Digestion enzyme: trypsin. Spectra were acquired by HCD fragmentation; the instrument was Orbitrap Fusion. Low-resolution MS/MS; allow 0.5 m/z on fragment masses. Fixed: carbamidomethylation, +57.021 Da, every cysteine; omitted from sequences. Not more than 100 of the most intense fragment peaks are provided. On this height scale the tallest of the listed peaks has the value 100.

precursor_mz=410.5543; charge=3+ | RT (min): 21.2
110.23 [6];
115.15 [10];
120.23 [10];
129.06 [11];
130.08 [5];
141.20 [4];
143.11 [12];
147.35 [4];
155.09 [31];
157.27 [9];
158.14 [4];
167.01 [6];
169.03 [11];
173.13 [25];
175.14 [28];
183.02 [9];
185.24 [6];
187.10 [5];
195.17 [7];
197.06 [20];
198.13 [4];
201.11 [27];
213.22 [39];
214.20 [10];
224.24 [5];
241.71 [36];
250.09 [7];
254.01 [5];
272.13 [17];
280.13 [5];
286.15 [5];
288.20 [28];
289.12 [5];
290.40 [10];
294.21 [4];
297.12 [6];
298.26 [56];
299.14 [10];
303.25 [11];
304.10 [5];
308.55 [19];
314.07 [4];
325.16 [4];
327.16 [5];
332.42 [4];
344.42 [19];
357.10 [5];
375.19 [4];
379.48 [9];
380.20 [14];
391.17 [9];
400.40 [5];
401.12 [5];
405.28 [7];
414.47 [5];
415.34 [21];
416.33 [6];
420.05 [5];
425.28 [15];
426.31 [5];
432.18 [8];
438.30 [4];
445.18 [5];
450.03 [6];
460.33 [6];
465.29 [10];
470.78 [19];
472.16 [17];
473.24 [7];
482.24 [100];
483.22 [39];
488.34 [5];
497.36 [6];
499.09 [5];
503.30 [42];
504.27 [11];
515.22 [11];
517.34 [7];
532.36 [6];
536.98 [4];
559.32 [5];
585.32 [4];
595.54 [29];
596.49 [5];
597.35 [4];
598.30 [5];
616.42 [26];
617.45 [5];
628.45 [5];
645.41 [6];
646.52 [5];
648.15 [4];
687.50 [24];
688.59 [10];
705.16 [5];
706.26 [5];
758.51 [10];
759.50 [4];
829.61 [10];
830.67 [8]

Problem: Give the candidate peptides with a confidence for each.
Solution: EAAEAAALAERK (secure, 99%)

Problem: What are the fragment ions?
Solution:
mz,ion
303.25,y2
432.18,y3
503.30,y4
616.42,y5
687.50,y6
344.42,y6(2+)
758.51,y7
380.20,y7(2+)
829.61,y8
201.11,b2
401.12,b4
472.16,b5
183.02,b2-H2O
173.13,a2
272.13,b3 or b6(2+)
415.34,y8(2+) or y3-NH3
515.22,y10(2+) or a6
504.27,y4 isotope
617.45,y5 isotope
688.59,y6 isotope
759.50,y7 isotope

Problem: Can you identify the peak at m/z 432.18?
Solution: m/z 432.18, ion y3, the last 3 residues (ERK), charge 1+.